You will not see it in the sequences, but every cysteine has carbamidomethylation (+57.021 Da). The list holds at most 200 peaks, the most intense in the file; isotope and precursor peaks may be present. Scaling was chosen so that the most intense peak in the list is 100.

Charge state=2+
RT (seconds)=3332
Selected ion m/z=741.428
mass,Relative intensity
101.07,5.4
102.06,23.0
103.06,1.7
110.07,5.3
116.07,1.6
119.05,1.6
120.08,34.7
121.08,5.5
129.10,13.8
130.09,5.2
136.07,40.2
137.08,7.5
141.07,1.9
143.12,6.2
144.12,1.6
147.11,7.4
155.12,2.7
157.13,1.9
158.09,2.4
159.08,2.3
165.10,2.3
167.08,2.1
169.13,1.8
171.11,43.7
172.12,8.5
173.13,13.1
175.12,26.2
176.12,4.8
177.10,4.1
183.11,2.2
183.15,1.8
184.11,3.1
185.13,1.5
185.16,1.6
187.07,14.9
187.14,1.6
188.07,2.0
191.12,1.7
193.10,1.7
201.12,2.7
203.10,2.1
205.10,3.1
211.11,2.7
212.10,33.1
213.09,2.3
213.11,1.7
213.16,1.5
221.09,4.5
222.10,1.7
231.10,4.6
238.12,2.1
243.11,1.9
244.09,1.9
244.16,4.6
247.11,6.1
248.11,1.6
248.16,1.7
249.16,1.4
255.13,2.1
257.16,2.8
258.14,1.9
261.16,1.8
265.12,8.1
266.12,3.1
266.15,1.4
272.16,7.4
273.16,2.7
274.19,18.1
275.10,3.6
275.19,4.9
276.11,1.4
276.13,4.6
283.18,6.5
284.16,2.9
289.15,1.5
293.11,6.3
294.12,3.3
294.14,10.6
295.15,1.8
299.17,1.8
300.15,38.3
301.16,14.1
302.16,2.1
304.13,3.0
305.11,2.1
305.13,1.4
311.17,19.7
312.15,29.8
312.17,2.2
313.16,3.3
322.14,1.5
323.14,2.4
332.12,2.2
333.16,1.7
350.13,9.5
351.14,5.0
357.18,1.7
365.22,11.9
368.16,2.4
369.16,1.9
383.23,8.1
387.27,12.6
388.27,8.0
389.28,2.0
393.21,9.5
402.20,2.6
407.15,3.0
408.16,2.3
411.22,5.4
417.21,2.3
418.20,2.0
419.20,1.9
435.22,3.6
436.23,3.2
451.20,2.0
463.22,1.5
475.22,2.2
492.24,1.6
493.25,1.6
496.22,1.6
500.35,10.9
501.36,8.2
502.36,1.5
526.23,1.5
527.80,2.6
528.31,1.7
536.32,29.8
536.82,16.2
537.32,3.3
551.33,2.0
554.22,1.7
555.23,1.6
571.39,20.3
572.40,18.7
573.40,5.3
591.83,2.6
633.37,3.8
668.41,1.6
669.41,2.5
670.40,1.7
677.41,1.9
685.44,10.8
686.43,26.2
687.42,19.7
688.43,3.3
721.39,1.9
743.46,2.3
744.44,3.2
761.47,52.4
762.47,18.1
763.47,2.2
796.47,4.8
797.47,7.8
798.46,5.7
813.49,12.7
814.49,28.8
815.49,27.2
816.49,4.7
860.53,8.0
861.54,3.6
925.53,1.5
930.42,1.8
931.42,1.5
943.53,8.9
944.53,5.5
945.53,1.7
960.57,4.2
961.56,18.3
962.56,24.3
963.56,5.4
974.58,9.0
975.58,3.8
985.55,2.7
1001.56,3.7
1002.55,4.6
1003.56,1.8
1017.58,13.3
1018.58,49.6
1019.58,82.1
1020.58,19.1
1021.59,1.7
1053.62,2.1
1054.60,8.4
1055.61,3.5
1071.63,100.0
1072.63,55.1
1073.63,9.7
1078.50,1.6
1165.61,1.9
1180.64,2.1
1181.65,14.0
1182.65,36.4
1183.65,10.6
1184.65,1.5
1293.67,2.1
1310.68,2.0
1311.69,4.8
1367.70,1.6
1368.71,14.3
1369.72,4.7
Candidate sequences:
1) (pyro)-QVTVPNVPIRFTK | 0.99
Share of listed intensity explained: 31% | Cleavages seen: 9 of 12 | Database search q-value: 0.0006 | Precursor neutral mass: 1480.841 Da
Peak identities: imm(Q) at 101.07 | imm(F) at 120.08 | imm(F) isotope at 121.08 | y1-H2O+ at 129.10 | y1-NH3+ at 130.09 | y1+ at 147.11 | a2+ at 183.11 | b2-H2O+ at 193.10 | b2+ at 211.11 | y2+ at 248.16 | a3+ at 284.16 | b3-H2O+ at 294.14 | b3-H2O+ isotope at 295.15 | internal VPN at 311.17 | b3+ at 312.15 | internal VPN isotope at 312.17 | b3+ isotope at 313.16 | a4+ at 383.23 | b4-H2O+ at 393.21 | b4+ at 411.22 | y9-NH3++ at 527.80 | y9-NH3++ isotope at 528.31 | y9++ at 536.32 | y9++ isotope at 536.82 | y9++ 2nd isotope at 537.32 | y4+ at 551.33 | internal PNVPIR at 677.41 | b7+ at 721.39 | y6-H2O+ at 743.46 | y6-NH3+ at 744.44 | y6+ at 761.47 | y6+ isotope at 762.47 | y6+ 2nd isotope at 763.47 | y7+ at 860.53 | y7+ isotope at 861.54 | y8+ at 974.58 | y8+ isotope at 975.58 | y9-H2O+ at 1053.62 | y9-NH3+ at 1054.60 | y9-NH3+ isotope at 1055.61 | y9+ at 1071.63 | y9+ isotope at 1072.63 | y9+ 2nd isotope at 1073.63
Likely interfering peptide: LGEYGFQNALIVR, 2+, precursor 740.40. Ions: b2+ at 171.11 | y1+ at 175.12 | y2+ at 274.19 | b3+ at 300.15 | y3+ at 387.27 | b4+ at 463.22 | y4+ at 500.35 | y5+ at 571.39 | y6+ at 685.44 | y7+ at 813.49 | y8+ at 960.57 | y9+ at 1017.58 | y10+ at 1180.64

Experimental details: The sample was digested using trypsin. Spectra from Q Exactive HF-X.